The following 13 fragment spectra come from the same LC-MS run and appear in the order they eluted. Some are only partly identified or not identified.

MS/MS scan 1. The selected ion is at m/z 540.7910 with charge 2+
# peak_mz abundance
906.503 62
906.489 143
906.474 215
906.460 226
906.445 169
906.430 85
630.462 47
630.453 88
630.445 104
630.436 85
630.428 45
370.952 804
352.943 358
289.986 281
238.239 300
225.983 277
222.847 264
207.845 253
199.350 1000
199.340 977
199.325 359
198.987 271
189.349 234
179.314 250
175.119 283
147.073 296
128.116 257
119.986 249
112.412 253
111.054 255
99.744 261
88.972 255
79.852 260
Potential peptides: not identified

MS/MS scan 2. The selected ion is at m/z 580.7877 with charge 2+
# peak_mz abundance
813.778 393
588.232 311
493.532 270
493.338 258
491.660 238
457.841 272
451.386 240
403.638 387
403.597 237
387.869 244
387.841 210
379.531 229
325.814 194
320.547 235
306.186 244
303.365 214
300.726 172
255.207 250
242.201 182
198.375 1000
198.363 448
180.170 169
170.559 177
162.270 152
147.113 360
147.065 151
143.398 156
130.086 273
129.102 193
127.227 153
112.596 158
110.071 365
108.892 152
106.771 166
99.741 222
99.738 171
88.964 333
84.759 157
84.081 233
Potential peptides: not identified

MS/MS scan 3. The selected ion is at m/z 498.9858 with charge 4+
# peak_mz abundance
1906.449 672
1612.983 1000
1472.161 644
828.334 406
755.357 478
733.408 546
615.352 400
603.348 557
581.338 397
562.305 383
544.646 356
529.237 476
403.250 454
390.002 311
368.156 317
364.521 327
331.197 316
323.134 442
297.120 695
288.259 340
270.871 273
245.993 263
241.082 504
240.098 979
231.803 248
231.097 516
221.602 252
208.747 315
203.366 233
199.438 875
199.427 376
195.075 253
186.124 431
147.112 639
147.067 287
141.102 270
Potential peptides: unidentified

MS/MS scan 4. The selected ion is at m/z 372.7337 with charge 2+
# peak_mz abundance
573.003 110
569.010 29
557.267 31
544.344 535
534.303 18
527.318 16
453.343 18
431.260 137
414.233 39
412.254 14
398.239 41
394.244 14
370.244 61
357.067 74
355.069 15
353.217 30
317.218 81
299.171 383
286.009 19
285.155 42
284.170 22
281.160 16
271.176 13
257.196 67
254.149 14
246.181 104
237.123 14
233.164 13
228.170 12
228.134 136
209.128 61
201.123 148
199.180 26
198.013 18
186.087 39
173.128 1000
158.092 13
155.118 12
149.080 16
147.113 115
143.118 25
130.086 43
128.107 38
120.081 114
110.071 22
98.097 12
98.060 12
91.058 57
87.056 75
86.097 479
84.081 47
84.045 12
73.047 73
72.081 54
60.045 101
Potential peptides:
1) SLLNAVK [medium, 80%]
2) another sequence or form [very low, 20%]
Interpreted peaks:
60.045  a1
72.081  imm V
84.081  imm K-NH3
86.097  imm L/I
87.056  imm N
130.086  y1-NH3
147.113  y1
158.092  internal NA-CO
173.128  a2
186.087  internal NA
201.123  b2
228.134  internal LN
228.170  y2-H2O
246.181  y2
285.155  internal NAV
299.171  internal LNA
317.218  y3
398.239  internal LNAV
412.254  internal LLNA
414.233  y4-NH3
431.260  y4
527.318  y5-NH3
544.344  y5

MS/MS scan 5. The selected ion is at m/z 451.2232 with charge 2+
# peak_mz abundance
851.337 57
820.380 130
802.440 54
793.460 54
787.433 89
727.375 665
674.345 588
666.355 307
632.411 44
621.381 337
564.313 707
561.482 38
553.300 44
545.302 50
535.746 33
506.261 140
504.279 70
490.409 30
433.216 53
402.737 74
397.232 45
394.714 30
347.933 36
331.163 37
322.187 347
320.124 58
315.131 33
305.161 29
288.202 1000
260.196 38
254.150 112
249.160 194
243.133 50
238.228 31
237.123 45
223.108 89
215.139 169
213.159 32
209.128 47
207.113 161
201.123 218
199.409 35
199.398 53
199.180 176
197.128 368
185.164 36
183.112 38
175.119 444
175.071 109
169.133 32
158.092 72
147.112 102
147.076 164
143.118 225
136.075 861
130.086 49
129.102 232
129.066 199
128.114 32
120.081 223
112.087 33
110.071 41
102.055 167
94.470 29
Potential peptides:
1) SSYIEFR [low, 60%]
2) another sequence or form [low, 40%]
Interpreted peaks:
102.055  imm E
112.087  imm R-NH3
120.081  imm F
136.075  imm Y
147.076  a2
158.092  y1-NH3
175.071  b2
175.119  y1
305.161  y2-NH3
320.124  b3-H2O
322.187  y2
433.216  y3-H2O
564.313  y4
727.375  y5

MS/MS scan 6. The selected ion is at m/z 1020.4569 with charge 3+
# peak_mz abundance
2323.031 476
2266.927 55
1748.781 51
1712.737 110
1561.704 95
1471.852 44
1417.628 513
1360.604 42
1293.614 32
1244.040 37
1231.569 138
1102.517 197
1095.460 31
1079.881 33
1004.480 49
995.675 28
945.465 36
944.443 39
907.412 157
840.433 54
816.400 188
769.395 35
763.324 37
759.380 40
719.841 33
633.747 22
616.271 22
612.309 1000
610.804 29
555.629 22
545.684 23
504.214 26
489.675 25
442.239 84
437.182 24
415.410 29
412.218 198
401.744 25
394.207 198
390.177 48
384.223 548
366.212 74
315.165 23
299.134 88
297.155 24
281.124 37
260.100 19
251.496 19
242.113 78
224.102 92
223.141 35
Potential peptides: unknown

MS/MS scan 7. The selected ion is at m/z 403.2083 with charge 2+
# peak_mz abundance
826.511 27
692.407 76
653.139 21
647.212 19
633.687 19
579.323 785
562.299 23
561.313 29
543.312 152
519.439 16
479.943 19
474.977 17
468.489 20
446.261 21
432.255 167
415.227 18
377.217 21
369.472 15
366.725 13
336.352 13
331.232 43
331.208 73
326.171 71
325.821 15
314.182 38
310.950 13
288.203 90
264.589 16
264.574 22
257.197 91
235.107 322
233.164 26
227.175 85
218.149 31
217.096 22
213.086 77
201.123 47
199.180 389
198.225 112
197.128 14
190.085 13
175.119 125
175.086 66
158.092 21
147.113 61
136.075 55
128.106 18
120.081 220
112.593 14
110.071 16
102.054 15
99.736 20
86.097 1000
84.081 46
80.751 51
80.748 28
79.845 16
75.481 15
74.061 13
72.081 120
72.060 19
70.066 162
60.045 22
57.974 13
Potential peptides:
1) DFPDLAK [medium, 80%]
2) another sequence or form [very low, 20%]
Interpreted peaks:
70.066  imm P
84.081  imm K-NH3
86.097  imm L/I
120.081  imm F
147.113  y1
201.123  y2-NH3
218.149  y2
235.107  a2
326.171  internal PDL
331.232  y3
446.261  y4
543.312  y5
Likely co-fragmented peptide: LLFTGVR (2+), giving y1 175.119, b2 227.175, y3 331.208, y4 432.255, y5 579.323, y6 692.407

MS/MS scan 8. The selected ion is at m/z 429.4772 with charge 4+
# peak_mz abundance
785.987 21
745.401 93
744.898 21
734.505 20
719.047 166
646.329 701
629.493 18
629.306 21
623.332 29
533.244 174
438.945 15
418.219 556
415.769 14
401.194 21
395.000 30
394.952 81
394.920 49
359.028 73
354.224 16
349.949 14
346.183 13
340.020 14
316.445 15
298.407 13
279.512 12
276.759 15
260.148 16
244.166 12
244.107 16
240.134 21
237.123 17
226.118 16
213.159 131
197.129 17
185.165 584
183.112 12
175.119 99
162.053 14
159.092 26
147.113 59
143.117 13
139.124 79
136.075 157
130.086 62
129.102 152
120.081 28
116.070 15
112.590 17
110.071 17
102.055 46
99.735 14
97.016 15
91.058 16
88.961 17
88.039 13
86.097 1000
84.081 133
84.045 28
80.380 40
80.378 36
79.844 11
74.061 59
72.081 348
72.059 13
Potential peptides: no reliable match

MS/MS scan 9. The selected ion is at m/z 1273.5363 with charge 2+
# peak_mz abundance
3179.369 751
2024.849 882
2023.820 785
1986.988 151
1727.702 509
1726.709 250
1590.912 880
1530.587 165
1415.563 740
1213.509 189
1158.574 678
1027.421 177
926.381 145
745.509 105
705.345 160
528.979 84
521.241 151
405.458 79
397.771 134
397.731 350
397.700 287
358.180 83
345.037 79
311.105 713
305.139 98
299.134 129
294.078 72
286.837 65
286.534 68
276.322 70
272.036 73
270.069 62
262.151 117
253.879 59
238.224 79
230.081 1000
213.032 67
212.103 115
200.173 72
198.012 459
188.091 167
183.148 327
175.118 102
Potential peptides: unknown

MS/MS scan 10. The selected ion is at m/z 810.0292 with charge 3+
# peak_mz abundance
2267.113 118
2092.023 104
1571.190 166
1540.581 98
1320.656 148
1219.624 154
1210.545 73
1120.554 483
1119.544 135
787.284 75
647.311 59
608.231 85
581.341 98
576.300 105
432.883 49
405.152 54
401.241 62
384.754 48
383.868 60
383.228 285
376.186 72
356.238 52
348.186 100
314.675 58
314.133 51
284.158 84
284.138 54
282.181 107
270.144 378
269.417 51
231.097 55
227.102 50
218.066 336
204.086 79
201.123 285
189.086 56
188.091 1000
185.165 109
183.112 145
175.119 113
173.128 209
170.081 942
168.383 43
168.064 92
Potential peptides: no confident match

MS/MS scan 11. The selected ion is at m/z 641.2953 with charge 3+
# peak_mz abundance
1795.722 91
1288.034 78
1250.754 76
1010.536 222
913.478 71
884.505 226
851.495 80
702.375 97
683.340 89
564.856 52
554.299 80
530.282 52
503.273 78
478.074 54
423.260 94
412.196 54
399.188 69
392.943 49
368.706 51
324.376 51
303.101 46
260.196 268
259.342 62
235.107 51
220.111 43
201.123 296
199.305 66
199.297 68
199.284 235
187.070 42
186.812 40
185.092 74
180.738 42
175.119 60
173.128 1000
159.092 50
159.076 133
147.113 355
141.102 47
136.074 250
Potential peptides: unidentified

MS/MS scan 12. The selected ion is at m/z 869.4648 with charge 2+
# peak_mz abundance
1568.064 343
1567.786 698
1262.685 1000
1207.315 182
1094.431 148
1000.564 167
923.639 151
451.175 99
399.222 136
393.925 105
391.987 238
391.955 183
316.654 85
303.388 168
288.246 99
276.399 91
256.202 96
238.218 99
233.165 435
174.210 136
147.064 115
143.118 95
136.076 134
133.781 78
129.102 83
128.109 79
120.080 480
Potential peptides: no confident match

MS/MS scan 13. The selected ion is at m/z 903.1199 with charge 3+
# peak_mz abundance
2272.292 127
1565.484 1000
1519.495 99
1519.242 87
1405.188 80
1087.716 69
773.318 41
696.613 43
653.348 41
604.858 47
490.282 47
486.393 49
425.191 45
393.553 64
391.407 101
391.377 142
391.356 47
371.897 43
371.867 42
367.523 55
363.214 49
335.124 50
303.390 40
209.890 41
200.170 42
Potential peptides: unidentified

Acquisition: Source species: Schistosoma mansoni. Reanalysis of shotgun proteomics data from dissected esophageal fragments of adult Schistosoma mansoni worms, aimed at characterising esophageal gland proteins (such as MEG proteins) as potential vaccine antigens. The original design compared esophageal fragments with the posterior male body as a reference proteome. Dissected worm fragments were sonicated, denatured with RapiGest, reduced, alkylated and trypsin-digested; 700 ng of peptides per run were separated over a 90 min gradient on a Q Exactive HF in positive mode with Top16 DDA. Sample conditions: material: esophageal fragment of adult worm; time: adult, 45 days after mouse infection. The proteins had been digested by trypsin. Data acquired on Q Exactive HF.